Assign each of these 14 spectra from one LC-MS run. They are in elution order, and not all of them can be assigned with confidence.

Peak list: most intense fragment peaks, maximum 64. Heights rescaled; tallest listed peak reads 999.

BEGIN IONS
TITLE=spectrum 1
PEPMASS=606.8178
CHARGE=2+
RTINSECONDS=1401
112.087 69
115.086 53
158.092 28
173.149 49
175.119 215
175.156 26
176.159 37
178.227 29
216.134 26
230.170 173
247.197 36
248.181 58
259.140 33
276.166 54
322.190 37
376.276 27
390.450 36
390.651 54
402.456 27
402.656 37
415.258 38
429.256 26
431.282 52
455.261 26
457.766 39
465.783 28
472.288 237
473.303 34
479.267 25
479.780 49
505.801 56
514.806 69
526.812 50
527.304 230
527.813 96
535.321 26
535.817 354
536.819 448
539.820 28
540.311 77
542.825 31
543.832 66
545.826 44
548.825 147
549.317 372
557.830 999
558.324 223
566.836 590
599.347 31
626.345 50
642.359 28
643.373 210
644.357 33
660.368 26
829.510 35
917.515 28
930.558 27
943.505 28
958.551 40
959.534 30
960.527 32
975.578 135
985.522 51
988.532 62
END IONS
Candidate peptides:
#1 [TMT6plex]-SRTS[Phospho]PVTR, 0.80
#2 [TMT6plex]-S[Phospho]RTSPVTR, 0.10
#3 [TMT6plex]-SRT[Phospho]SPVTR, 0.05
Species: Mus musculus
Labelled peaks under the best match: 112.087: imm R-NH3, 158.092: y1-NH3, 175.119: y1, 230.170: intact tag, 259.140: y2-NH3, 276.166: y2, 322.190: b4-H3PO4^2, 455.261: y4-NH3, 472.288: y4, 473.303: b2, 557.830: precursor-H3PO4^2, 642.359: y6-H3PO4, 643.373: b4-H3PO4

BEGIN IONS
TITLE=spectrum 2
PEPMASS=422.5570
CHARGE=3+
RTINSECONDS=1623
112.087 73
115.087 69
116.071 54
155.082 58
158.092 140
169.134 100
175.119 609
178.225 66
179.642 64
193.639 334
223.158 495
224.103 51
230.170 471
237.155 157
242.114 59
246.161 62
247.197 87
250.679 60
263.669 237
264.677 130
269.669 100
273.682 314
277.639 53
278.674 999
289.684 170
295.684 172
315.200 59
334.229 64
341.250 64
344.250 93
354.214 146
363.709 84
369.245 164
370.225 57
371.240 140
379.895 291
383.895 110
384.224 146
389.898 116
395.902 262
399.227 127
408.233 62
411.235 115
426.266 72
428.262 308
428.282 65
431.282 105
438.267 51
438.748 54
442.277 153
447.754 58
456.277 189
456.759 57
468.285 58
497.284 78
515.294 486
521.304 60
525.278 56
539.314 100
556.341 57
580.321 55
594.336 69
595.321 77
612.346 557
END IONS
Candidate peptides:
#1 [TMT6plex]-RST[Phospho]PSGPVR, 0.95
Elemental formula: C47[13C]4H90N16[15N]O18P
Share of listed intensity explained: 54%
Bonds covered: 7 of 8
Labelled peaks: 112.087: imm R-NH3, 155.082: int(GP), 158.092: y1-NH3, 175.119: y1, 193.639: b1^2, 224.103: int(PSG-H2O), 230.170: intact tag, 237.155: b2^2, 242.114: int(PSG), 278.674: b3-H3PO4^2, 354.214: y3-NH3, 371.240: y3, 389.898: precursor-H3PO4^3, 399.227: b6-H3PO4^2, 411.235: y4-NH3, 428.262: y4, 447.754: b7-H3PO4^2, 456.277: b2-NH3, 497.284: y5-H2O, 515.294: y5, 556.341: b3-H3PO4, 594.336: y6-H2O, 595.321: y6-NH3, 612.346: y6

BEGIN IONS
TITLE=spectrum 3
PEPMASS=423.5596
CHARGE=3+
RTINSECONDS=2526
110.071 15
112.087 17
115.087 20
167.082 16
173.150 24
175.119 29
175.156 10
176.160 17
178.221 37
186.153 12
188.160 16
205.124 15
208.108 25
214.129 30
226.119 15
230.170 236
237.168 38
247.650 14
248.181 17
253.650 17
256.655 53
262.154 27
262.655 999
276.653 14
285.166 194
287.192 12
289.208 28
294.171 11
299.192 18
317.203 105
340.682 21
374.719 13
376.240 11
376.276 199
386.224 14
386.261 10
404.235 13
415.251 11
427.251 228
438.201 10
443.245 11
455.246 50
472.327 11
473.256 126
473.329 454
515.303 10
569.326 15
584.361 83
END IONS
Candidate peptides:
#1 [TMT6plex]-SSS[Phospho]PQPK[TMT6plex], 0.98
Elemental formula: C46[13C]8H92N11[15N]2O19P
Share of listed intensity explained: 39%
Bonds covered: 4 of 6
Labelled peaks: 230.170: intact tag, 237.168: y2^2, 289.208: a1, 317.203: b1, 376.240: a2, 376.276: y1, 386.224: b2-H2O, 404.235: b2, 473.256: b3-H3PO4, 473.329: y2, 584.361: y3-NH3

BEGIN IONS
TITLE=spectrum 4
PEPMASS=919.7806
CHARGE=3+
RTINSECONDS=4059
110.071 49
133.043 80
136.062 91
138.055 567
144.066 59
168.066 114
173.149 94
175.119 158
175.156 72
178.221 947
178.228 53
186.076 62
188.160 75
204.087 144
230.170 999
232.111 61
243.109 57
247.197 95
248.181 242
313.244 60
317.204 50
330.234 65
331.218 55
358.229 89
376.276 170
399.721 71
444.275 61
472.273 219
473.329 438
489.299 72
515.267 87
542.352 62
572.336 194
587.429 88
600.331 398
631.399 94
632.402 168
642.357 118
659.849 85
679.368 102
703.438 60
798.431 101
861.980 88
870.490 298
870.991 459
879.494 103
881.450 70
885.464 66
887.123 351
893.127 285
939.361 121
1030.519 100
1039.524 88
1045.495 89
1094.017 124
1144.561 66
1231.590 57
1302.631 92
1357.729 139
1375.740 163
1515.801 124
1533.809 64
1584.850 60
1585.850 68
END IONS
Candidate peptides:
#1 [TMT6plex]-QNQPTSC[Carbamidomethyl]VSAPASSETSRS[Phospho]PK[TMT6plex], 0.85
#2 [TMT6plex]-QNQPTSC[Carbamidomethyl]VSAPASSETS[Phospho]RSPK[TMT6plex], 0.05
Elemental formula: C104[13C]8H188N31[15N]2O43PS
Share of listed intensity explained: 42%
Bonds covered: 11 of 20
Species: Mus musculus
Labelled peaks under the best match: 133.043: imm C(cam), 230.170: intact tag, 330.234: a1, 358.229: b1, 376.276: y1, 444.275: a2, 472.273: b2, 473.329: y2, 542.352: y3-H3PO4, 572.336: a3, 600.331: b3, 679.368: b4-H2O, 798.431: b5, 885.464: b6, 887.123: precursor-H3PO4^3, 1030.519: y18-H3PO4^2, 1045.495: b7, 1094.017: b19-H3PO4^2, 1144.561: b8, 1231.590: b9, 1302.631: b10, 1357.729: y11-H3PO4, 1515.801: y13-H3PO4

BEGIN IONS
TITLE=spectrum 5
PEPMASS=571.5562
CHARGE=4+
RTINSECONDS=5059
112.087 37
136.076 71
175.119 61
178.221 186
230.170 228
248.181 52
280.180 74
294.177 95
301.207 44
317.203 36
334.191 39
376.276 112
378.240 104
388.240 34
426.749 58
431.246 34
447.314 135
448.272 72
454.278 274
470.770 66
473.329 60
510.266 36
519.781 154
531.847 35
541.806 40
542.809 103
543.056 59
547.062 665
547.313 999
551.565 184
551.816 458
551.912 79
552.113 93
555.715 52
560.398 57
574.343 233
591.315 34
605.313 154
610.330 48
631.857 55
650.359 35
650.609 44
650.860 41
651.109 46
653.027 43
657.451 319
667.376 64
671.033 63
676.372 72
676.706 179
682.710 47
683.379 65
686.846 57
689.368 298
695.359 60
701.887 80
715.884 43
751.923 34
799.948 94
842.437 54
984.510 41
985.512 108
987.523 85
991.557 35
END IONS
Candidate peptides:
#1 [TMT6plex]-SNRPVS[Phospho]ADGNYRPLAK[TMT6plex], 0.99
Elemental formula: C90[13C]8H162N27[15N]2O31P
Share of listed intensity explained: 51%
Bonds covered: 10 of 15
Species: Mus musculus
Labelled peaks: 112.087: imm R-NH3, 136.076: imm Y, 230.170: intact tag, 294.177: b3^2, 317.203: b1, 334.191: b4-NH3^2, 376.276: y1, 426.749: b6-H3PO4^2, 431.246: b2, 447.314: y2, 519.781: b8-H3PO4^2, 547.062: precursor-H3PO4^4, 547.313: precursor-H3PO4^4+i, 560.398: y3, 574.343: y8^2, 605.313: b10-H3PO4^2, 631.857: y9^2, 657.451: y4, 667.376: y10^2, 686.846: b11-H3PO4^2, 701.887: y11-H3PO4^2, 799.948: y13-H3PO4^2

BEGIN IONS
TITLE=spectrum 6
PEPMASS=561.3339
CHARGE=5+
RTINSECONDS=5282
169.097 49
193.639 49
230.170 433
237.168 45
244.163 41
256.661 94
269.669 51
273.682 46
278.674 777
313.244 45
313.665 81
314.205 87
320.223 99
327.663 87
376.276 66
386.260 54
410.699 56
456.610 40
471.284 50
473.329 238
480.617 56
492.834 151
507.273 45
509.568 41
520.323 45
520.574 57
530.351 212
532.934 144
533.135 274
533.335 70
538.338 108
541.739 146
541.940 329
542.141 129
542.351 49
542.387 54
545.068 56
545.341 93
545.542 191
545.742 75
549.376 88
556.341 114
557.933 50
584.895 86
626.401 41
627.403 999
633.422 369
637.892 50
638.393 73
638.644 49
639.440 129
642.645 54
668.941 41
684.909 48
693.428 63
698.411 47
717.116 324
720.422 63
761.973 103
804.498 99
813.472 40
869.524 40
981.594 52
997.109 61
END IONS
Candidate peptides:
#1 [TMT6plex]-RTS[Phospho]PSK[TMT6plex]PSSAPALK[TMT6plex]PGPK[TMT6plex], 0.95
Elemental formula: C111[13C]16H217N28[15N]4O35P
Share of listed intensity explained: 69%
Bonds covered: 13 of 17
Species: Mus musculus
Labelled peaks: 169.097: int(AP), 193.639: b1^2, 230.170: intact tag, 237.168: y2^2, 244.163: b2^2, 278.674: b3-H3PO4^2, 314.205: y4^2, 327.663: b3^2, 376.276: y1, 410.699: b5-H2O^2, 473.329: y2, 492.834: y5^2, 530.351: y3, 541.739: precursor-H3PO4^5, 541.940: precursor-H3PO4^5+i, 542.141: precursor-H3PO4^5+2i, 542.351: int(PSK[TMT6plex]), 542.387: int(ALK[TMT6plex]), 549.376: y6^2, 556.341: b3-H3PO4, 557.933: precursor-NH3^5, 584.895: y7^2, 627.403: y4, 633.422: y8^2, 639.440: int(PALK[TMT6plex]), 668.941: y9^2, 684.909: b9-H3PO4^2, 717.116: y15^3, 720.422: b10-H3PO4^2, 804.498: y12^2, 813.472: int(PSK[TMT6plex]PSS)

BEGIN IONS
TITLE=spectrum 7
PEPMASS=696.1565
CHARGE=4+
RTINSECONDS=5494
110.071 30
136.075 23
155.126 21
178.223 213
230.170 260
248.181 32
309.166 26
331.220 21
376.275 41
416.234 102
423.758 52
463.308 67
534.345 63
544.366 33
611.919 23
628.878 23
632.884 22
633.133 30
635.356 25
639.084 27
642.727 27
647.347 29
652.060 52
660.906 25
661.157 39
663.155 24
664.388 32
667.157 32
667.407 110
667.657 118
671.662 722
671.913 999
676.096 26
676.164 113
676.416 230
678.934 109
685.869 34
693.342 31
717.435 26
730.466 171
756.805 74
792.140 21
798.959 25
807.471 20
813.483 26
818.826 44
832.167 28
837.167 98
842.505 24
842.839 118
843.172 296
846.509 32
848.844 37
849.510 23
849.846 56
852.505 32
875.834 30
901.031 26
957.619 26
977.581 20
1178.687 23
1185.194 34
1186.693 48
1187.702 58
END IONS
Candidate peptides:
#1 [TMT6plex]-ADS[Phospho]RESLK[TMT6plex]PATK[TMT6plex]PVASK[TMT6plex], 0.60
#2 [TMT6plex]-ADSRES[Phospho]LK[TMT6plex]PATK[TMT6plex]PVASK[TMT6plex], 0.40
Species: Mus musculus
Labelled peaks under the best match: 230.170: intact tag, 376.275: y1, 416.234: b2, 463.308: y2, 534.345: y3, 544.366: y6^2, 664.388: b8-H3PO4^2, 671.662: precursor-H3PO4^4, 671.913: precursor-H3PO4^4+i, 678.934: y9^2, 730.466: y5, 798.959: b11-H3PO4^2, 957.619: y12^2, 977.581: b12-H3PO4^2

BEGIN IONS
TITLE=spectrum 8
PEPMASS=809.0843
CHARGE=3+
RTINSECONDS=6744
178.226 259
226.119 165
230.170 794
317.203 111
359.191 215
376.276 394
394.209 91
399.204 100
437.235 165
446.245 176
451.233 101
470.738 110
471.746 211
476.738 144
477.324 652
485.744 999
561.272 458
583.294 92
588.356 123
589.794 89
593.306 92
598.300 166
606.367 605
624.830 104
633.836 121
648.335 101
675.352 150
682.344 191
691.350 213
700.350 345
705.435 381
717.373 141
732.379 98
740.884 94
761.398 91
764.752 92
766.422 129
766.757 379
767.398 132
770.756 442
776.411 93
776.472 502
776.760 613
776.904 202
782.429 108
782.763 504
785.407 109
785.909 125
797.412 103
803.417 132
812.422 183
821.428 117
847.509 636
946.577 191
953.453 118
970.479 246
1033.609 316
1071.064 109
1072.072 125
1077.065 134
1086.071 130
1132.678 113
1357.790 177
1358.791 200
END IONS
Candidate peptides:
#1 [TMT6plex]-SEDRPSS[Phospho]PQVSVAAVETK[TMT6plex], 0.95
Elemental formula: C94[13C]8H172N25[15N]2O38P
Share of listed intensity explained: 58%
Bonds covered: 15 of 17
Labelled peaks: 226.119: int(PQ), 230.170: intact tag, 317.203: b1, 359.191: b4^2, 376.276: y1, 399.204: b5-NH3^2, 446.245: b2, 451.233: b6^2, 477.324: y2, 485.744: b7-H3PO4^2, 561.272: b3, 588.356: y3-H2O, 598.300: b9-H3PO4^2, 606.367: y3, 691.350: b11-H3PO4^2, 700.350: b4-NH3, 705.435: y4, 717.373: b4, 740.884: b12-H3PO4^2, 776.472: y5, 847.509: y6, 946.577: y7, 970.479: b7-H3PO4, 1033.609: y8, 1132.678: y9, 1357.790: y11, 1358.791: y11+i

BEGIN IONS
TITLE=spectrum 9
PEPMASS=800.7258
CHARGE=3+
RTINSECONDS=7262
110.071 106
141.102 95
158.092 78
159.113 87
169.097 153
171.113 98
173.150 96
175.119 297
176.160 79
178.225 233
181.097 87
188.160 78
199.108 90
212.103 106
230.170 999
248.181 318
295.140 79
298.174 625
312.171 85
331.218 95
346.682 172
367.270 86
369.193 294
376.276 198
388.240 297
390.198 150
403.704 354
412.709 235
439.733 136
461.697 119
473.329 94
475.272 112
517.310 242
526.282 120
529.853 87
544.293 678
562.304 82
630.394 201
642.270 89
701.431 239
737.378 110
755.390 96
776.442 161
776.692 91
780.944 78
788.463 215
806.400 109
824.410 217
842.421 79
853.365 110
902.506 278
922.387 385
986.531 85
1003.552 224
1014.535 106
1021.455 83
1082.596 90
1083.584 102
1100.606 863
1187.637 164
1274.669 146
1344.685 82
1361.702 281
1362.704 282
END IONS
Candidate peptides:
#1 [TMT6plex]-TGSS[Phospho]PNSVSSSPTNSAITQLR, 0.98
Elemental formula: C92[13C]4H164N28[15N]O40P
Share of listed intensity explained: 59%
Bonds covered: 16 of 20
Species: Mus musculus
Labelled peaks: 158.092: y1-NH3, 171.113: int(PT-CO), 175.119: y1, 181.097: int(PT-H2O), 199.108: int(PT), 212.103: int(PN), 230.170: intact tag, 331.218: b1, 388.240: b2, 475.272: b3, 517.310: y4, 544.293: b4-H3PO4, 630.394: y5, 642.270: b4, 701.431: y6, 755.390: b6-H3PO4, 788.463: y7, 842.421: b7-H3PO4, 853.365: b6, 902.506: y8, 922.387: b7-H2O, 986.531: y9-NH3, 1003.552: y9, 1021.455: b8-H2O, 1082.596: y10-H2O, 1083.584: y10-NH3, 1100.606: y10, 1187.637: y11, 1274.669: y12, 1344.685: y13-NH3, 1361.702: y13, 1362.704: y13+i

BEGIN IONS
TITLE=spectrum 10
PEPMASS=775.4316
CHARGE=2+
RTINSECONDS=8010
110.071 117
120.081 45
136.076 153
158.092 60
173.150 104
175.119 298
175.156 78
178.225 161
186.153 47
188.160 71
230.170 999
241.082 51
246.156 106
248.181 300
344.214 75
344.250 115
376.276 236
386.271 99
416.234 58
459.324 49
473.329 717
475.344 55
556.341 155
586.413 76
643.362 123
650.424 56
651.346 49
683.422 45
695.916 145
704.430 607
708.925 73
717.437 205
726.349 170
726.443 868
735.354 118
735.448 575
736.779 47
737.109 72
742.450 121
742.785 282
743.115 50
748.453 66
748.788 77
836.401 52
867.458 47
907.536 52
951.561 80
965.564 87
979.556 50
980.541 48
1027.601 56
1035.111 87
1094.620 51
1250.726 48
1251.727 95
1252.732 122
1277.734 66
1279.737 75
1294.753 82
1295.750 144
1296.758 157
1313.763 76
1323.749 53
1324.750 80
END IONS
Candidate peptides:
#1 [TMT6plex]-RTS[Phospho]FYLPK[TMT6plex], 0.90
#2 [TMT6plex]-RT[Phospho]SFYLPK[TMT6plex], 0.10
Elemental formula: C64[13C]8H115N14[15N]2O19P
Share of listed intensity explained: 37%
Bonds covered: 4 of 7
Species: Mus musculus
Labelled peaks under the best match: 120.081: imm F, 136.076: imm Y, 230.170: intact tag, 376.276: y1, 386.271: b1, 459.324: a2, 473.329: y2, 556.341: b3-H3PO4, 586.413: y3, 726.443: precursor-H3PO4^2, 965.564: y6-H3PO4, 979.556: b6-H3PO4

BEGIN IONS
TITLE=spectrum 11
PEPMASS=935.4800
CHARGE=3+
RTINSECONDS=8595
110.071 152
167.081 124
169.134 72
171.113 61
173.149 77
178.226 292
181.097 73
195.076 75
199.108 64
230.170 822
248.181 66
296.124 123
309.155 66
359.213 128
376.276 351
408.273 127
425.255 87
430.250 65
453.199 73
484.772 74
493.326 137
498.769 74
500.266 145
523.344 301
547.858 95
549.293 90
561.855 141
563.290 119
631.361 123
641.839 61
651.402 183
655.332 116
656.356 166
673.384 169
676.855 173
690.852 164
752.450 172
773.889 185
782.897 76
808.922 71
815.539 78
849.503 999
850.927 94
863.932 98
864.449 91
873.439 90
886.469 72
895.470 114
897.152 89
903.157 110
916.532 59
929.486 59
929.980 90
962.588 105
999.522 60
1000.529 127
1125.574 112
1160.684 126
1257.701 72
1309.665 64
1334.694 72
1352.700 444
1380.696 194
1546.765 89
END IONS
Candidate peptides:
#1 [TMT6plex]-EASRPPEEPSAPS[Phospho]PTLPTQFK[TMT6plex], 0.99
Elemental formula: C116[13C]8H197N28[15N]2O41P
Share of listed intensity explained: 60%
Bonds covered: 14 of 20
Species: Mus musculus
Labelled peaks: 171.113: int(PT-CO), 181.097: int(PT-H2O), 199.108: int(PT), 230.170: intact tag, 359.213: b1, 376.276: y1, 425.255: y5^2, 430.250: b2, 453.199: int(PPEE), 498.769: b7^2, 523.344: y2, 563.290: b8^2, 651.402: y3, 655.332: b10^2, 656.356: b4-NH3, 673.384: b4, 690.852: b11^2, 752.450: y4, 773.889: b13-H3PO4^2, 782.897: y12-H2O^2, 849.503: y5, 962.588: y6, 1125.574: b8, 1160.684: y8, 1309.665: b10, 1352.700: a11, 1380.696: b11, 1546.765: b13-H3PO4

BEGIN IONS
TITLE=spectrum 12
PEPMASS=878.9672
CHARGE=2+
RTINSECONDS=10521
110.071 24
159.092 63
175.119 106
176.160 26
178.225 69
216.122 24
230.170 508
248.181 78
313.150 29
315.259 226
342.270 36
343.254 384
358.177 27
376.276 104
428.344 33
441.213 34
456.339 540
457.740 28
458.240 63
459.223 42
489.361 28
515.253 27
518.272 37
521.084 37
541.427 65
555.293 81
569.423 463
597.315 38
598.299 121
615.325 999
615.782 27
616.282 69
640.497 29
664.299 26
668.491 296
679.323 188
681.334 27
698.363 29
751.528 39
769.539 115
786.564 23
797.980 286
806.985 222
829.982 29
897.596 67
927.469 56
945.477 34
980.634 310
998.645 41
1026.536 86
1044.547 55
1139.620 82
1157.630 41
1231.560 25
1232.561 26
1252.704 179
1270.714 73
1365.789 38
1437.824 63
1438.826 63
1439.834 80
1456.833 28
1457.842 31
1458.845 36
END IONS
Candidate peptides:
#1 [TMT6plex]-ILIVTQT[Phospho]PPYM[Oxidation]R, 0.98
Elemental formula: C74[13C]4H131N17[15N]O23PS
Share of listed intensity explained: 62%
Bonds covered: 8 of 11
Species: Mus musculus
Labelled peaks: 175.119: y1, 230.170: intact tag, 315.259: a1, 343.254: b1, 358.177: int(PPY), 428.344: a2, 456.339: b2, 518.272: y4-CH4SO, 541.427: a3, 569.423: b3, 615.325: y5-CH4SO, 640.497: a4, 668.491: b4, 679.323: y5, 751.528: b5-H2O, 769.539: b5, 829.982: precursor-H3PO4^2, 897.596: b6, 980.634: b7-H3PO4

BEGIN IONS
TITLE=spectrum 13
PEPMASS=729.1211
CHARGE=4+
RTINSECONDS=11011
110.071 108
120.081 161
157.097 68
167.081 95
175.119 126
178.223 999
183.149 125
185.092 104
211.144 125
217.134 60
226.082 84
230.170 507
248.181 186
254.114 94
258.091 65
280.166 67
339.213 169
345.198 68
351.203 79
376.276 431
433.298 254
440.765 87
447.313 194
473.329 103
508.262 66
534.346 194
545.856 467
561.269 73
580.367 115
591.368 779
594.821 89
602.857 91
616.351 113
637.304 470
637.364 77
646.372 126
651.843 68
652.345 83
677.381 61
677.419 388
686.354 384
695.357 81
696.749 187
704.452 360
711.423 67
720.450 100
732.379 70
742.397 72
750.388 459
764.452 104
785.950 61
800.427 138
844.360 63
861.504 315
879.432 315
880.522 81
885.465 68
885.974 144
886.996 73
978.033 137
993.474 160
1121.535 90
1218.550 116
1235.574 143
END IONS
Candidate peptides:
#1 [TMT6plex]-DYEIENQNPLAS[Phospho]PTNTLLGSAK[TMT6plex], 0.80
#2 [TMT6plex]-DYEIENQNPLASPT[Phospho]NTLLGSAK[TMT6plex], 0.10
#3 [TMT6plex]-DYEIENQNPLASPTNT[Phospho]LLGSAK[TMT6plex], 0.05
Species: Mus musculus
Labelled peaks under the best match: 230.170: intact tag, 345.198: b1, 376.276: y1, 447.313: y2, 508.262: b2, 534.346: y3, 591.368: y4, 637.304: b3, 704.452: y5, 732.379: b4-H2O, 750.388: b4, 879.432: b5, 993.474: b6, 1121.535: b7, 1218.550: b8-NH3, 1235.574: b8

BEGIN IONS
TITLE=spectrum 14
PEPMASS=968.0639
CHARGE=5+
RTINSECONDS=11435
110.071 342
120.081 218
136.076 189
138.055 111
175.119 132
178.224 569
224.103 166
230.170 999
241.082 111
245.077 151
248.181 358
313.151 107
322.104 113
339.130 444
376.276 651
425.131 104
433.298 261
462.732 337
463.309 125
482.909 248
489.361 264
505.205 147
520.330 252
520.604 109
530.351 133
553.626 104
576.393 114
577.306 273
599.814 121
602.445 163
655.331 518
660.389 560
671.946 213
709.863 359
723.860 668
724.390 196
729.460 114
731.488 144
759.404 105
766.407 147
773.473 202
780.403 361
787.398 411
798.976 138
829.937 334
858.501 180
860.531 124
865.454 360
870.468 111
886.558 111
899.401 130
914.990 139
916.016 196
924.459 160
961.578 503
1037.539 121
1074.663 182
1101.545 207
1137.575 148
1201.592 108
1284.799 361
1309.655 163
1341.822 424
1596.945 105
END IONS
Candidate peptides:
#1 [TMT6plex]-C[Carbamidomethyl]GSGPVHISGQHLVAVEEDAES[Phospho]EDEDEEDVK[TMT6plex]LLGM[Oxidation]SGK[TMT6plex], 0.90
Elemental formula: C191[13C]12H327N49[15N]3O77PS2
Share of listed intensity explained: 54%
Bonds covered: 15 of 37
Species: Mus musculus
Labelled peaks: 110.071: imm H, 230.170: intact tag, 245.077: int(ED), 376.276: y1, 433.298: y2, 462.732: b7^2, 482.909: b12^3, 520.330: y3, 520.604: b13^3, 553.626: b14^3, 577.306: b15^3, 655.331: b11^2, 660.389: y5-CH4SO, 723.860: b12^2, 724.390: y5, 759.404: a6, 773.473: y6-CH4SO, 780.403: b13^2, 787.398: b6, 829.937: b14^2, 865.454: b15^2, 886.558: y7-CH4SO, 914.990: b16^2, 924.459: b7, 1037.539: b8, 1101.545: b19^2, 1201.592: b21^2, 1309.655: b11

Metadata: Biological source: Mus musculus. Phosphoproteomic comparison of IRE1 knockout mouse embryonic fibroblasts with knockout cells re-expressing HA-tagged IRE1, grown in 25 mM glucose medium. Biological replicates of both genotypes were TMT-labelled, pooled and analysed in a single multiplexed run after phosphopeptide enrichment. The sample: strain: mouse embryonic fibroblasts; material: cells; medium: 25 mM glucose medium; extract: Fe-NTA phosphopeptide enrichment; mixed genotypes: IRE1 knockout and IRE1 knockout with IRE1-HA re-expression. Protein digestion was performed with trypsin. Instrument = Orbitrap Fusion Lumos; fragmentation = HCD.